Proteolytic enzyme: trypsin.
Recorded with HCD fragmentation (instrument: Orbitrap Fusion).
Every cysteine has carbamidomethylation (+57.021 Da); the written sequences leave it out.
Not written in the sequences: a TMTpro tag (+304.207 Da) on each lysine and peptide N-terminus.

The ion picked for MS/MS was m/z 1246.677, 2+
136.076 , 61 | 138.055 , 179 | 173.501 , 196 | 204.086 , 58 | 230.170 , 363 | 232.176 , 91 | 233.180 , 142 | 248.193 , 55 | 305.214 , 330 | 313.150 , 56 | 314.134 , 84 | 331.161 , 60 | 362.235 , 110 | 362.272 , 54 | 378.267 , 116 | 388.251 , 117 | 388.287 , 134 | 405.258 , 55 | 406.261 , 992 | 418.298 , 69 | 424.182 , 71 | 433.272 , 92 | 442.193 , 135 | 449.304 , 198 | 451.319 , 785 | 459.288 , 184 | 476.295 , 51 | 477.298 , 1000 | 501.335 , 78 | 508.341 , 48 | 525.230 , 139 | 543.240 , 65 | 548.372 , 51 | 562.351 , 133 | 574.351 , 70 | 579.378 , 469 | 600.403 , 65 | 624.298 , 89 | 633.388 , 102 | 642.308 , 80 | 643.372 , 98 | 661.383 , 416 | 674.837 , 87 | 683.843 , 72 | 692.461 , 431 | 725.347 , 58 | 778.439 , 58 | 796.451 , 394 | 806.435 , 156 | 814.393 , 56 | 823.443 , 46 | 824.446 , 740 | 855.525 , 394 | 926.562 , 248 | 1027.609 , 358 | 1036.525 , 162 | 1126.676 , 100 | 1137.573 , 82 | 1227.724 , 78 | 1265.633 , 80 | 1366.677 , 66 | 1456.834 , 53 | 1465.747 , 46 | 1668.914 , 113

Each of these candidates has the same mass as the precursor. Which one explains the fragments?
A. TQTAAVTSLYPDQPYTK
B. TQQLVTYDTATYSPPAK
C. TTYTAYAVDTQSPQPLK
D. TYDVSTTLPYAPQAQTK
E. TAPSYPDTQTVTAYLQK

Answer: E
Matching the b and y ions to the spectrum gives 2 for A, 2 for B, 2 for C, 2 for D and 20 for E.

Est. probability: 99%
What each peak is:
136.08	Imm-Y
305.21	intact tag
313.15	internal TQT-H2O
314.13	internal PDT
331.16	internal TQT
378.27	a1
406.26	b1
442.19	internal PDTQ
449.30	a2
451.32	y1
459.29	b2-H2O
477.30	b2
543.24	internal PDTQT
562.35	y2-NH3
574.35	b3
579.38	y2
633.39	a4
642.31	internal PDTQTV
643.37	b4-H2O
661.38	b4
692.46	y3
796.45	a5
806.44	b5-H2O
824.45	b5
855.53	y4
926.56	y5
1027.61	y6
1036.53	b7
1126.68	y7
1137.57	b8
1227.72	y8
1265.63	b9
1366.68	b10
1456.83	y10
1465.75	b11
1668.91	y12